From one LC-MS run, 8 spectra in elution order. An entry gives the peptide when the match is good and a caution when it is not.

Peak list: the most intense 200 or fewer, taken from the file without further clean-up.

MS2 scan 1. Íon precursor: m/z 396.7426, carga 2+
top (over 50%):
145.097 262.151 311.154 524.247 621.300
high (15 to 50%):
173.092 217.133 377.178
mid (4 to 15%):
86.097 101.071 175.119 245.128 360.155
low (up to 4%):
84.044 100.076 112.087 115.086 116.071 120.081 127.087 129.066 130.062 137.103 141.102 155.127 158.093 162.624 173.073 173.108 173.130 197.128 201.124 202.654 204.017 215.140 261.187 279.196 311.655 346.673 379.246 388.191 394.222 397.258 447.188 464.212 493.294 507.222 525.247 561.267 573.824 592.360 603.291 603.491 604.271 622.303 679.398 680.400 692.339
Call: LSVVDQK[+4.0251] (speculative, 35%); another sequence or form (fair, 65%)
Peak labels:
84.044 → imm. Q-NH3
86.097 → imm. L/I
101.071 → imm. Q
173.130 → a2
201.124 → b2
261.187 → y2-H2O
279.196 → y2
394.222 → y3
493.294 → y4
592.360 → y5
679.398 → y6
680.400 → y6 isotope

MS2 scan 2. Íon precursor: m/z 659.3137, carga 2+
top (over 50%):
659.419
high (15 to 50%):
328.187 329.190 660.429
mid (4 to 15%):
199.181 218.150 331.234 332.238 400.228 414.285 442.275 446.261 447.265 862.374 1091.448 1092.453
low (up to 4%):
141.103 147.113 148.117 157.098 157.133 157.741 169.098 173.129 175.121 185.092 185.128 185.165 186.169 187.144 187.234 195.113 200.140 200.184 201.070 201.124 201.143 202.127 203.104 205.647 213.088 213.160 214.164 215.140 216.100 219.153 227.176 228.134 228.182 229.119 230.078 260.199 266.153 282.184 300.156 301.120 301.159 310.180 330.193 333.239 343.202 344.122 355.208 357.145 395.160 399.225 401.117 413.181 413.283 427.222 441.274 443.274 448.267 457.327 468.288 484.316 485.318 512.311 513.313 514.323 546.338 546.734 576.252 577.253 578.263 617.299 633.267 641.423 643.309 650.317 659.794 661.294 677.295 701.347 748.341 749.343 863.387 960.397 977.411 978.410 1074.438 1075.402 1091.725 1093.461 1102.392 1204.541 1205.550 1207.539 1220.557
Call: IINDNATYC[+125.0477]R[+10.0083] (good, 90%)
Peak labels:
185.128 → y1
199.181 → a2
200.184 → a2 isotope
227.176 → b2
228.182 → b2 isotope
344.122 → internal NDN
413.181 → y2
576.252 → y3
577.253 → y3 isotope
650.317 → p-H2O++
677.295 → y4
748.341 → y5
749.343 → y5 isotope
862.374 → y6
960.397 → y7-NH3
977.411 → y7
978.410 → y7 isotope
1074.438 → y8-NH3
1091.448 → y8
1092.453 → y8 isotope
1093.461 → y8 2nd isotope
1204.541 → y9
1205.550 → y9 isotope

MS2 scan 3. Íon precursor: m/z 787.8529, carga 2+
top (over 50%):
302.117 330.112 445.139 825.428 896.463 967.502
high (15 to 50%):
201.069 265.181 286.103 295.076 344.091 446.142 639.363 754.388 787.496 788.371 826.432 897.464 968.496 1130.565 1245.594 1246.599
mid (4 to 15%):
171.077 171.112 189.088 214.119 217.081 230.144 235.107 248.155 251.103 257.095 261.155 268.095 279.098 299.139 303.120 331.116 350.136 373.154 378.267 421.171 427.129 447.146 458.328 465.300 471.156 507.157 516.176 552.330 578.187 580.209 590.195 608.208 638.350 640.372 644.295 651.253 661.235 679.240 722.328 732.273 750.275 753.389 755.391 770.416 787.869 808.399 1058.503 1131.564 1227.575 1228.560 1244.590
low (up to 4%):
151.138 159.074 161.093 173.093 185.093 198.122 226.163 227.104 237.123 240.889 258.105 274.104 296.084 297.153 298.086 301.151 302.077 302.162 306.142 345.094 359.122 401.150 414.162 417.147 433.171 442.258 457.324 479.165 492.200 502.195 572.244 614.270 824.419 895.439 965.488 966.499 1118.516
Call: TC[+125.0477]DYAAADSSSLNK[+4.0251] (good, 90%)
Peak labels:
151.138 → y1
214.119 → internal AAA
235.107 → internal YA
248.155 → y2-NH3
251.103 → internal DY-CO
265.181 → y2
274.104 → internal ADS
279.098 → internal DY
302.117 → a2
303.120 → a2 isotope
330.112 → b2
331.116 → b2 isotope
344.091 → internal C[+125.0477]D
345.094 → internal C[+125.0477]D isotope
350.136 → internal DYA
378.267 → y3
417.147 → a3
421.171 → internal DYAA
427.129 → b3-H2O
445.139 → b3
446.142 → b3 isotope
447.146 → b3 2nd isotope
465.300 → y4
507.157 → internal C[+125.0477]DY
552.330 → y5
580.209 → a4
590.195 → b4-H2O
608.208 → b4
639.363 → y6
640.372 → y6 isotope
661.235 → b5-H2O
679.240 → b5
732.273 → b6-H2O
750.275 → b6
754.388 → y7
755.391 → y7 isotope
808.399 → y8-NH3
825.428 → y8
826.432 → y8 isotope
896.463 → y9
897.464 → y9 isotope
967.502 → y10
1130.565 → y11
1131.564 → y11 isotope
1227.575 → y12-H2O
1228.560 → y12-NH3
1245.594 → y12
1246.599 → y12 isotope

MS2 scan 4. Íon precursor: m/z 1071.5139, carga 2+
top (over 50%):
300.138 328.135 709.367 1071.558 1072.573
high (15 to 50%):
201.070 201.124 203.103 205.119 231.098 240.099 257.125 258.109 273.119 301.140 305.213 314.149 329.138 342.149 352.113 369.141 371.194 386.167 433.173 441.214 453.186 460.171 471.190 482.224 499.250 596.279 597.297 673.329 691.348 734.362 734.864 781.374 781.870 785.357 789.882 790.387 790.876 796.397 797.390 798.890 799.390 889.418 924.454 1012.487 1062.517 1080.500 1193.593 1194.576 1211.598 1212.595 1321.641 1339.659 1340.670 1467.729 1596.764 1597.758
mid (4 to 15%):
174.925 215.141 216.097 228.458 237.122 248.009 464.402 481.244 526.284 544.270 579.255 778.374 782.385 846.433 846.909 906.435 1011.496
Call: TEDNK[+8.0142]LSQSSIQQELC[+125.0477]VS (good, 90%)
Peak labels:
201.124 → internal LS
203.103 → a2
205.119 → y2
216.097 → internal SQ
231.098 → b2
240.099 → internal QE-H2O
257.125 → internal QQ
258.109 → internal QE
300.138 → internal C[+125.0477]V-CO
301.140 → internal C[+125.0477]V-CO isotope
328.135 → internal C[+125.0477]V
329.138 → internal C[+125.0477]V isotope
342.149 → internal LC[+125.0477]
371.194 → internal QEL
386.167 → internal QQE
433.173 → y3
460.171 → b4
471.190 → internal ELC[+125.0477]
499.250 → internal IQQE
579.255 → b5-NH3
596.279 → b5
597.297 → b11-H2O++
691.348 → b6-H2O
709.367 → b6
734.362 → b13++
734.864 → b13++ isotope
778.374 → b7-H2O
785.357 → y6-H2O
789.882 → b14-H2O++
790.387 → b14-H2O++ isotope
796.397 → b7
798.890 → b14++
799.390 → b14++ isotope
846.433 → b15-H2O++
846.909 → b15-NH3++
906.435 → b8-H2O
924.454 → b8
1011.496 → b9
1012.487 → y17-NH3++
1062.517 → p-H2O++
1080.500 → b10-H2O
1193.593 → b11-H2O
1194.576 → b11-NH3
1211.598 → b11
1212.595 → b11 isotope
1321.641 → b12-H2O
1339.659 → b12
1340.670 → b12 isotope
1467.729 → b13
1596.764 → b14
1597.758 → b14 isotope

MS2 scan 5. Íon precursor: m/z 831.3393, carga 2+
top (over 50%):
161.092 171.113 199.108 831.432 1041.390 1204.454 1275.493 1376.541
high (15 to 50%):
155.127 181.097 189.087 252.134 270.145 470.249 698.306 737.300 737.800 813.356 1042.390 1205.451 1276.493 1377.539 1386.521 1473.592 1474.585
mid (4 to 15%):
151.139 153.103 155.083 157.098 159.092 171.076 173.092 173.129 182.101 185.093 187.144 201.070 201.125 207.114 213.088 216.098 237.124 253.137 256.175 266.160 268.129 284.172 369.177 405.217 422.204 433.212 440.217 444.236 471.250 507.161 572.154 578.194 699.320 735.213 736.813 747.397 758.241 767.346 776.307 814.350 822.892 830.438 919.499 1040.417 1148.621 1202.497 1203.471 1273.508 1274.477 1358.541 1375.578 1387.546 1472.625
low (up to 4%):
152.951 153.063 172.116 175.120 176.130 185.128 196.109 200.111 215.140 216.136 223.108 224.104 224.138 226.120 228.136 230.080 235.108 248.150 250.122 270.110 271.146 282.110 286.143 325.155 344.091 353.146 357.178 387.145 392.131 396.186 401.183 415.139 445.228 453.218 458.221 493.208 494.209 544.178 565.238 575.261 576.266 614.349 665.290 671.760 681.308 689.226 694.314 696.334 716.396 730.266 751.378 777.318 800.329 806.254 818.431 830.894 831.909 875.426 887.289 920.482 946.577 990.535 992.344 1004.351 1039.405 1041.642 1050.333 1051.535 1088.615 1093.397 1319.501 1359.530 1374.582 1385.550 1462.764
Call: TSPTAYC[+125.0477]DC[+125.0477]WEK[+8.0142] (good, 90%)
Peak labels:
155.083 → internal TA-H2O
155.127 → y1
157.098 → internal SP-CO
159.092 → imm. W
161.092 → a2
171.076 → b2-H2O
171.113 → internal PT-CO
172.116 → internal PT-CO isotope
173.092 → internal TA
181.097 → internal PT-H2O
182.101 → internal PT-H2O isotope
185.093 → internal SP
189.087 → b2
199.108 → internal PT
200.111 → internal PT isotope
207.114 → internal AY-CO
235.108 → internal AY
252.134 → internal PTA-H2O
253.137 → internal PTA-H2O isotope
266.160 → y2-H2O
268.129 → b3-H2O
270.145 → internal PTA
271.146 → internal PTA isotope
284.172 → y2
286.143 → b3
344.091 → internal C[+125.0477]D
357.178 → internal SPTA
369.177 → b4-H2O
392.131 → internal YC[+125.0477]
440.217 → b5-H2O
453.218 → y3-NH3
458.221 → b5
470.249 → y3
471.250 → y3 isotope
578.194 → internal AYC[+125.0477]D
698.306 → y4
735.213 → internal YC[+125.0477]DC[+125.0477]
737.300 → y10++
737.800 → y10++ isotope
1041.390 → y6
1042.390 → y6 isotope
1204.454 → y7
1205.451 → y7 isotope
1275.493 → y8
1276.493 → y8 isotope
1358.541 → y9-H2O
1376.541 → y9
1377.539 → y9 isotope
1473.592 → y10
1474.585 → y10 isotope

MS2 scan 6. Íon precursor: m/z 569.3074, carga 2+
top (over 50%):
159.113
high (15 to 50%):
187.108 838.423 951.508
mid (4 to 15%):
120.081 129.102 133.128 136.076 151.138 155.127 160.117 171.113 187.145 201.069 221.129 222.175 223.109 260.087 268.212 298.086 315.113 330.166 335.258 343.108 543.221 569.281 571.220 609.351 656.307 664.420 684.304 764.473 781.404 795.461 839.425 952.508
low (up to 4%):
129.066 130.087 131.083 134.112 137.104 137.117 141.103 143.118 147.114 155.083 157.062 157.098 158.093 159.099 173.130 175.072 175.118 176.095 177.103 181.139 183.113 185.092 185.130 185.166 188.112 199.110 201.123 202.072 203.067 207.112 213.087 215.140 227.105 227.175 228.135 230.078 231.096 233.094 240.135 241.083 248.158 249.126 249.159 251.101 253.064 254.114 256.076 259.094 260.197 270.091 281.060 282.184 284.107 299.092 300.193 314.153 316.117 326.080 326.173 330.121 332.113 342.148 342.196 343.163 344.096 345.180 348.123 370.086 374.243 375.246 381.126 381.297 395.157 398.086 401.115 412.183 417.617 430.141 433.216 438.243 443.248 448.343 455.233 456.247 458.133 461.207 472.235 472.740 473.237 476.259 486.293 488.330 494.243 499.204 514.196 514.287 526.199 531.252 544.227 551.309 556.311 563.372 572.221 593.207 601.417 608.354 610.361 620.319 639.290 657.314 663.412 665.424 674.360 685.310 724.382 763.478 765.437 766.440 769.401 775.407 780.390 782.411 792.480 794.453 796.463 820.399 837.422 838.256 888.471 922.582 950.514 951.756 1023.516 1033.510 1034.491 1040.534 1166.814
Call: SVLGGDC[+125.0477]LLK[+8.0142] (good, 90%)
Peak labels:
137.117 → y1-H2O
143.118 → internal LG-CO
155.127 → y1
159.113 → a2
160.117 → a2 isotope
171.113 → internal LG
187.108 → b2
188.112 → b2 isotope
227.175 → internal LL
228.135 → internal LGG
230.078 → internal GGD
268.212 → y2
282.184 → b3-H2O
300.193 → b3
314.153 → internal C[+125.0477]L-CO
342.148 → internal C[+125.0477]L
343.163 → internal LGGD
381.297 → y3
401.115 → internal GDC[+125.0477]
455.233 → internal C[+125.0477]LL
458.133 → internal GGDC[+125.0477]
476.259 → y8++
514.196 → internal GDC[+125.0477]L
609.351 → y4
724.382 → y5
781.404 → y6
782.411 → y6 isotope
838.423 → y7
839.425 → y7 isotope
951.508 → y8
952.508 → y8 isotope

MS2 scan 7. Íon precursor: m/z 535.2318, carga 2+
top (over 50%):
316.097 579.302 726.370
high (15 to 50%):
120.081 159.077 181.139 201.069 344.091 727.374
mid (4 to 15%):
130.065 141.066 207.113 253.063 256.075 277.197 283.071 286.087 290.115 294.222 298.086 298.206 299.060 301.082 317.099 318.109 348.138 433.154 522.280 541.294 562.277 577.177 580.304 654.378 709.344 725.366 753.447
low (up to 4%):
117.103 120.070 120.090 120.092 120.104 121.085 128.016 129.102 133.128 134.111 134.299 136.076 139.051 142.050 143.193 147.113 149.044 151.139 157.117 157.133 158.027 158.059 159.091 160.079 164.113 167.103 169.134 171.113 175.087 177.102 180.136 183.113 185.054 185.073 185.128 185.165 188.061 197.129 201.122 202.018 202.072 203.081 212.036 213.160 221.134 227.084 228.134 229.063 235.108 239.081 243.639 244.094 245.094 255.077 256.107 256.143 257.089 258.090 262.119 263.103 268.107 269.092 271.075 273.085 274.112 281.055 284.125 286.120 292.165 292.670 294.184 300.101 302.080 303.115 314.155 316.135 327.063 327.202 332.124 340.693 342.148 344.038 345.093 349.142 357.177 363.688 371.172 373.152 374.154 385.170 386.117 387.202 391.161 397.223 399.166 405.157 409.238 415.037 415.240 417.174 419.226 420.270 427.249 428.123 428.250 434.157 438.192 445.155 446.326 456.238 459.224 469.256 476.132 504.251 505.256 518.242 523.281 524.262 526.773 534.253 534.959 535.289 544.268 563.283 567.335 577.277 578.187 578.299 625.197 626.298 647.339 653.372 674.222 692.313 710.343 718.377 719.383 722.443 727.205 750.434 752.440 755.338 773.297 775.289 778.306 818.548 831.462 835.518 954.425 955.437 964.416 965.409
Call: DC[+125.0477]FGC[+125.0477]LR[+6.0201] (good, 90%)
Peak labels:
120.081 → imm. F
164.113 → y1-NH3
181.139 → y1
258.090 → internal GC[+125.0477]-CO
277.197 → y2-NH3
286.087 → internal GC[+125.0477]
294.222 → y2
314.155 → internal C[+125.0477]L-CO
316.097 → a2
317.099 → a2 isotope
342.148 → internal C[+125.0477]L
344.091 → b2
345.093 → b2 isotope
363.688 → y5++
433.154 → internal C[+125.0477]FG
434.157 → internal C[+125.0477]FG isotope
505.256 → y3-NH3
522.280 → y3
523.281 → y3 isotope
562.277 → y4-NH3
563.283 → y4-NH3 isotope
579.302 → y4
580.304 → y4 isotope
709.344 → y5-NH3
710.343 → y5-NH3 isotope
726.370 → y5
727.374 → y5 isotope
954.425 → y6

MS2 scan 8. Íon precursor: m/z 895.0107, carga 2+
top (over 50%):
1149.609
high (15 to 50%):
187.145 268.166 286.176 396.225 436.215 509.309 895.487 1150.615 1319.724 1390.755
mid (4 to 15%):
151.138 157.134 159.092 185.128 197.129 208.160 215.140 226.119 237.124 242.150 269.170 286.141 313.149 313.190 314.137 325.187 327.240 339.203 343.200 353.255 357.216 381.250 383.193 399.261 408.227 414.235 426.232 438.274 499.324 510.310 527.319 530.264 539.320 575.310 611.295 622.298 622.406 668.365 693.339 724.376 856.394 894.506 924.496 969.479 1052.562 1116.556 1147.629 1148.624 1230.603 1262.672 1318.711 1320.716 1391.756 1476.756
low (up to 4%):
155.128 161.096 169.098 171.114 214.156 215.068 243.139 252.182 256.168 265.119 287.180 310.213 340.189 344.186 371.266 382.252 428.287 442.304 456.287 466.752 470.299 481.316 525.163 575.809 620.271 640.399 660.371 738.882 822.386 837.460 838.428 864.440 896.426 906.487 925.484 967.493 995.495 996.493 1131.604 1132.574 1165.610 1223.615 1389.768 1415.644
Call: AITIAGIPQSIIEC[+125.0477]VK[+8.0142] (good, 90%)
Peak labels:
155.128 → y1
157.134 → a2
171.114 → internal GI
185.128 → b2
187.145 → internal IT-CO
197.129 → internal IT-H2O
215.140 → internal IT
226.119 → internal PQ
242.150 → internal IAG
268.166 → b3-H2O
269.170 → b3-H2O isotope
286.176 → b3
287.180 → b3 isotope
313.149 → internal PQS
339.203 → internal IPQ
343.200 → internal TIAG
371.266 → a4
381.250 → b4-H2O
382.252 → b4-H2O isotope
396.225 → internal GIPQ
399.261 → b4
426.232 → internal IPQS
442.304 → a5
470.299 → b5
499.324 → a6
509.309 → b6-H2O
510.310 → b6-H2O isotope
527.319 → b6
539.320 → internal PQSII
575.310 → y9++
575.809 → y9++ isotope
611.295 → y4
640.399 → b7
660.371 → y11++
668.365 → internal PQSIIE
724.376 → y5
837.460 → y6
906.487 → y7-H2O
924.496 → y7
1052.562 → y8
1131.604 → y9-H2O
1132.574 → y9-NH3
1149.609 → y9
1150.615 → y9 isotope
1262.672 → y10
1319.724 → y11
1320.716 → y11 isotope
1390.755 → y12
1391.756 → y12 isotope

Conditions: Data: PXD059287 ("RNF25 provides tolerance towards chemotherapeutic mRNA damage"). Species: Homo sapiens. Sample conditions: strain: HAP1; material: cells; dose: 5 µM; time: 4 hours; extract: diGly (ubiquitin remnant) peptide enrichment. The digest was prepared with trypsin. Fragmentation: HCD; instrument: Q Exactive Plus.